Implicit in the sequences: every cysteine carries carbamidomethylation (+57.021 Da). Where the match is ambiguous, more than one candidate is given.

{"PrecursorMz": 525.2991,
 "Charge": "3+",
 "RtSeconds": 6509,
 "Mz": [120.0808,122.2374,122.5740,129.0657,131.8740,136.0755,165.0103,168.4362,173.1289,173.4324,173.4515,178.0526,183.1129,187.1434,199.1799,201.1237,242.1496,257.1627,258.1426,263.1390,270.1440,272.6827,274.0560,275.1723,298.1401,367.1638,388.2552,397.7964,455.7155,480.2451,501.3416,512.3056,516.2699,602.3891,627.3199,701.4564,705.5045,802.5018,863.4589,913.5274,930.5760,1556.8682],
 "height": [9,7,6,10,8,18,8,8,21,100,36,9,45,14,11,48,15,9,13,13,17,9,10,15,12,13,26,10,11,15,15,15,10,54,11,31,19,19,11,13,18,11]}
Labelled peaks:
y_2 +QK	275.1723
y_3 +L	388.2552
y_4 +L	501.3416
y_5 +T	602.3891
y_6 +V	701.4564
y_7 +T	802.5018
y_8 +Q	930.5760
b_5	516.2699
y_2-H2O	257.1627
y_2-NH3	258.1426
y_8-NH3	913.5274
b_3-H2O	298.1401
a_2	201.1237
Match: EVSSLQQTVTLLQK (high)
Elemental formula: C68H120N18O24
Monoisotopic mass: 1572.8723 Da
Error: +2.0 ppm
Intensity explained: 37%
Cleavages seen: 8 of 13
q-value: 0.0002
Protein match: Progesterone immunomodulatory binding factor 1 (Pibf1, E9Q6K3)
Measured neutral mass: 1572.875 Da
Residues the ladder does not order: E1-L5, Q13-K14

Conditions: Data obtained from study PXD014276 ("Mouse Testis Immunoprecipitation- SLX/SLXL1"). The sample is from Mus musculus. Conditions of this sample: material: testis lysate; treatment: SLX/SLXL1 antibody immunoprecipitation. Protease used: trypsin. For these spectra the fragmentation method was HCD.